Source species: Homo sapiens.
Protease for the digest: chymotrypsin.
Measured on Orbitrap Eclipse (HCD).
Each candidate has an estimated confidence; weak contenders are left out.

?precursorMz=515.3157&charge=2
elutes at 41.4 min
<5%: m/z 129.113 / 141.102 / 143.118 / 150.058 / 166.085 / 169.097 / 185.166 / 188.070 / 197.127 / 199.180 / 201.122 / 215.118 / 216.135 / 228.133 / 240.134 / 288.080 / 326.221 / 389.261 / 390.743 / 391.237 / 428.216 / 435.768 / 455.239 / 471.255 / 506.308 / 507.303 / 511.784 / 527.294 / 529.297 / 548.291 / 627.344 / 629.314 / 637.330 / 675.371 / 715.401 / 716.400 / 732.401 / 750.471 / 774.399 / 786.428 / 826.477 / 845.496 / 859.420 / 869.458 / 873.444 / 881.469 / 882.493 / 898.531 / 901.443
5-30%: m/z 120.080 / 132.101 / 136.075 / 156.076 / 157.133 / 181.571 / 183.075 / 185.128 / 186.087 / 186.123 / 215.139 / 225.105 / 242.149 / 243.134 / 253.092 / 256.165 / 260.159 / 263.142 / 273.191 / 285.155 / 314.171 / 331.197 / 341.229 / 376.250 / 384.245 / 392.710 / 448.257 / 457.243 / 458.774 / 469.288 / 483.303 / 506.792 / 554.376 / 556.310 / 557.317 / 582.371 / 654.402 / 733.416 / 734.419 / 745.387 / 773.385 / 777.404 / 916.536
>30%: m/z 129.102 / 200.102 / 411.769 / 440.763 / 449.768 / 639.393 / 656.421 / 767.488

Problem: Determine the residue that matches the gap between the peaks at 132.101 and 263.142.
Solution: That is a gap of 131.041, so it matches methionine (M) (residue mass 131.040).

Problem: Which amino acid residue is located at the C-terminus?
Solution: Leucine or isoleucine (L/I)

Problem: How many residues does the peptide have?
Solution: 9 residues in total.

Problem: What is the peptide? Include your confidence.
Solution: LARQIGKML (prob. 99%)

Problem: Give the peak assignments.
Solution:
132.101	y1+
263.142	y2+
391.237	y3+
448.257	y4+
845.496	y7+
916.536	y8+
458.774	y8++
185.128	b2+
341.229	b3+
469.288	b4+
582.371	b5+
639.393	b6+
767.488	b7+
384.245	b7++
898.531	b8+
449.768	b8++
440.763	b8-H2O++
157.133	a2+
554.376	a5+
506.308	p-H2O++
186.123	int GK
242.149	int QI
129.113	imm R